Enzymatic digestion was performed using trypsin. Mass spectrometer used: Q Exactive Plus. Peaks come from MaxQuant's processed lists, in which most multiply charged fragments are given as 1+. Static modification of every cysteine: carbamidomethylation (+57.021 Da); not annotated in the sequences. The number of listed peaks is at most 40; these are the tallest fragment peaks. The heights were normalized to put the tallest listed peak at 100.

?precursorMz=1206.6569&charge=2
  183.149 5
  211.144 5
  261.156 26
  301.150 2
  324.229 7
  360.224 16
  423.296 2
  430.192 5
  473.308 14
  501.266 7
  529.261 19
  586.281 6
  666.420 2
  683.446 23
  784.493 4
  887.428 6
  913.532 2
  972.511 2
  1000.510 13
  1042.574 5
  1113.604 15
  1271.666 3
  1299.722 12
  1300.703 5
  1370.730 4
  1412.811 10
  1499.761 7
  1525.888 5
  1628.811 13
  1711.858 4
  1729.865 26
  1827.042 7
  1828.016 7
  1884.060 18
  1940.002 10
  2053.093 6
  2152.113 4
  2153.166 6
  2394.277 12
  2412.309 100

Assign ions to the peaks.
183.149: int(PL-CO); 211.144: int(PL); 261.156: y2; 301.150: b3; 324.229: int(PLL); 360.224: y3; 423.296: int(PLLV); 430.192: b4; 473.308: y4; 501.266: a5; 529.261: b5; 586.281: b6; 666.420: y6-NH3; 683.446: y6; 784.493: y7; 887.428: b9; 913.532: y8; 972.511: a10; 1000.510: b10; 1042.574: y9; 1113.604: b11; 1271.666: b13; 1299.722: y12; 1370.730: b14; 1412.811: y13; 1499.761: b15; 1525.888: y14; 1628.811: b16; 1711.858: b17-H2O; 1729.865: b17; 1827.042: y17; 1884.060: y18; 1940.002: b19; 2053.093: b20; 2412.309: parent

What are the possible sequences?
1. KGDEVGPGFILGTVEETPLLVNK (99%)